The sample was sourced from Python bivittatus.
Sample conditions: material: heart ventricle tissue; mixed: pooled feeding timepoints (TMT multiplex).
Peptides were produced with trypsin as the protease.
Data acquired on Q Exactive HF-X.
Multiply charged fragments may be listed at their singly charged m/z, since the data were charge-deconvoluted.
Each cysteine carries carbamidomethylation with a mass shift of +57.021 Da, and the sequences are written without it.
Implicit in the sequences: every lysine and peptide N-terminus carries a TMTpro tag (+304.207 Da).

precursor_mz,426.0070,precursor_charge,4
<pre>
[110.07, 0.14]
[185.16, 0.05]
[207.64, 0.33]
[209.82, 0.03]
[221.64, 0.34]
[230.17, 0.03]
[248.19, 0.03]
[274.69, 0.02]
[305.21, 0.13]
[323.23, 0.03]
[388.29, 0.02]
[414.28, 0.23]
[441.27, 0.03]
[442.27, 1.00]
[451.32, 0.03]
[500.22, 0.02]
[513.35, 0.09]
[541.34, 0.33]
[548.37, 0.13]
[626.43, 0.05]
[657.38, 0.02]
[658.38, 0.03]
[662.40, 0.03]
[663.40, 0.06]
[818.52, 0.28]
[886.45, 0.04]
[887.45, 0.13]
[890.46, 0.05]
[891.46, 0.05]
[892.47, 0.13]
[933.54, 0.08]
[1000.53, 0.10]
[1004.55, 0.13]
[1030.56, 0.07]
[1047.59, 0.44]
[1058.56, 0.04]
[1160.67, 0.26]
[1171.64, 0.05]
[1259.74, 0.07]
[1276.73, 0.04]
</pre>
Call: HVINDGGRPK
Match confidence: very high
Modifications: only the fixed ones
Elemental formula: C62[13C]14H127N19[15N]4O20
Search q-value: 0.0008
Source protein: Heat shock cognate 71 kDa protein-like (LOC103059585, A0A9F2WEE5)
Protein's organism: Python bivittatus
Observed mass: 1699.999 Da
Termini: one end was not made by the enzyme
Order not fixed by the main ion series: G6-R8
Ions assigned:
m/z 442.27: b1
m/z 1047.59: y7
m/z 221.64: b1^2
m/z 541.34: b2
m/z 818.52: y5
m/z 1160.67: y8
m/z 414.28: a1
m/z 110.07: H immonium
m/z 548.37: y2
m/z 305.21: intact tag
m/z 513.35: a2
m/z 933.54: y6
m/z 1030.56: y7-NH3
m/z 1259.74: y9
m/z 626.43: a3
m/z 451.32: y1
m/z 274.69: y2^2